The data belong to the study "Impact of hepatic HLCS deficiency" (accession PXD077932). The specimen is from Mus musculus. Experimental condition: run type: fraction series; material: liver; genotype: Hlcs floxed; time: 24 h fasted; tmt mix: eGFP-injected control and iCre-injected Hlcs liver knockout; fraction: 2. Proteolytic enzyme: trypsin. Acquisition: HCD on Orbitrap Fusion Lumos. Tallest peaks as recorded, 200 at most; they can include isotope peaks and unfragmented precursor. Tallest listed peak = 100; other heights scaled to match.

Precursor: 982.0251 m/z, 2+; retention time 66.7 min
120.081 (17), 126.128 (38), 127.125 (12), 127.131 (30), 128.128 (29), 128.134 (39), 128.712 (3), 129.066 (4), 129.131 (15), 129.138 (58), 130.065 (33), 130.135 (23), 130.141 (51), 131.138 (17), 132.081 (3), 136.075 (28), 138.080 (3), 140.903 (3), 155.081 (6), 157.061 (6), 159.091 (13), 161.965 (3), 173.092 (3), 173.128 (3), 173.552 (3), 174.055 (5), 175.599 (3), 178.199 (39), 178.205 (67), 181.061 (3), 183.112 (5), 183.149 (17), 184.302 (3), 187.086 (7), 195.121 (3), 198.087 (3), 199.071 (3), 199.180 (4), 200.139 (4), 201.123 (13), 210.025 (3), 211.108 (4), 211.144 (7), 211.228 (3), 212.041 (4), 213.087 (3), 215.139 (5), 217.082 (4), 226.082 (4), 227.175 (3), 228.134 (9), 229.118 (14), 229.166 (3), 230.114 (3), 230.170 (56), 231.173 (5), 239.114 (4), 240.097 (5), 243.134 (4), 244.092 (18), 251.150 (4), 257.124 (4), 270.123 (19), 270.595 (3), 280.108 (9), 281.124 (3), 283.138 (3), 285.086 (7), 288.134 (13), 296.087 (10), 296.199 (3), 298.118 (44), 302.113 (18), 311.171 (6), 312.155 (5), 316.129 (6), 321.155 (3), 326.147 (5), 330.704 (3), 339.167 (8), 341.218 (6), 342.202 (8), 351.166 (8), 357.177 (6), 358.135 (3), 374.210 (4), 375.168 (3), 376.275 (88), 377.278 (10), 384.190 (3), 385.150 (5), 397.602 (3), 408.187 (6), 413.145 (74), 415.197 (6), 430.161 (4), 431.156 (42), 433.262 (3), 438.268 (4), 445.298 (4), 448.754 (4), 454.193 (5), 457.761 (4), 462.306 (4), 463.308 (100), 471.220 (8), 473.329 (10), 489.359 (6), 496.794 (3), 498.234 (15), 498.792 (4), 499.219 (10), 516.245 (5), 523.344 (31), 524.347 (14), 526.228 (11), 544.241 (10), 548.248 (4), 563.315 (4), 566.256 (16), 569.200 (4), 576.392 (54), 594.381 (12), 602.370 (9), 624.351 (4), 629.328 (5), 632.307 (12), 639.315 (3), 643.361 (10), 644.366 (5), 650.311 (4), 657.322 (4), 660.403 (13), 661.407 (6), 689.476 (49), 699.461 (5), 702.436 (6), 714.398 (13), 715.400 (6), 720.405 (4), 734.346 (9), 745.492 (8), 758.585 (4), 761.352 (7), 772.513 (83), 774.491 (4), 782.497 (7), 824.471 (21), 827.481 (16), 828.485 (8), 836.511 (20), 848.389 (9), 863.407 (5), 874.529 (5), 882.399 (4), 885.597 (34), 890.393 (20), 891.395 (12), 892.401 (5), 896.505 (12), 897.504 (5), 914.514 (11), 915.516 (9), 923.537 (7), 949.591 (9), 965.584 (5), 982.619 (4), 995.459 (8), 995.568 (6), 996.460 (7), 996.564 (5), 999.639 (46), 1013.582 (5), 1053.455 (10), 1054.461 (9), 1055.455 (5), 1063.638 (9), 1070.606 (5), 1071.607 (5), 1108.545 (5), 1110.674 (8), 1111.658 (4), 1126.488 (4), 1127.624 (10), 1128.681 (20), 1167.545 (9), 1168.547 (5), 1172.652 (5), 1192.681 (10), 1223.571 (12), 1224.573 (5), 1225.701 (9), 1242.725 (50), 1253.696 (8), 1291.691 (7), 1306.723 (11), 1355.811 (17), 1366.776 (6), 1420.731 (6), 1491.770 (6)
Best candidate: EWDLLNENIM(+15.99)LLSK(+229.16) 99%
Modified residues: oxidation on M10 and a TMT 6/10/11-plex tag on K14
Molecular formula: C85[13C]4H144N19[15N]O27S
Precursor error: +1.1 ppm
Share of listed intensity explained: 53%
Backbone bonds with an ion: 12 of 13
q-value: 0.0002
Species: Mus musculus
Neutral mass: 1962.036 Da
Stretches of unproven order: E1-W2
Identified fragments: 126.128 -> tag reporter, 127.125 -> tag reporter, 127.131 -> tag reporter, 128.128 -> tag reporter, 128.134 -> tag reporter, 129.131 -> tag reporter, 129.138 -> tag reporter, 130.135 -> tag reporter, 130.141 -> tag reporter, 131.138 -> tag reporter, 159.091 -> W immonium, 230.170 -> intact tag, 231.173 -> intact tag 13C, 288.134 -> a2, 298.118 -> b2-H2O, 316.129 -> b2, 339.167 -> int. LNE-H2O, 341.218 -> int. LLN, 342.202 -> int. DLL, 357.177 -> int. LNE, 358.135 -> int. NEN, 374.210 -> int. IM(+15.99)L, 375.168 -> int. NIM(+15.99), 376.275 -> y1, 377.278 -> y1 13C, 413.145 -> b3-H2O, 415.197 -> int. WDL, 431.156 -> b3, 445.298 -> y2-H2O, 463.308 -> y2, 471.220 -> int. LNEN, 516.245 -> a4, 526.228 -> b4-H2O, 544.241 -> b4, 576.392 -> y3, 629.328 -> a5, 639.315 -> b5-H2O, 657.322 -> b5, 689.476 -> y4, 772.513 -> y5-CH4SO, 824.471 -> y12^2+, 836.511 -> y5, 882.399 -> b7-H2O, 885.597 -> y6-CH4SO, 949.591 -> y6, 999.639 -> y7-CH4SO, 1063.638 -> y7, 1128.681 -> y8-CH4SO, 1192.681 -> y8, 1242.725 -> y9-CH4SO, 1306.723 -> y9, 1355.811 -> y10-CH4SO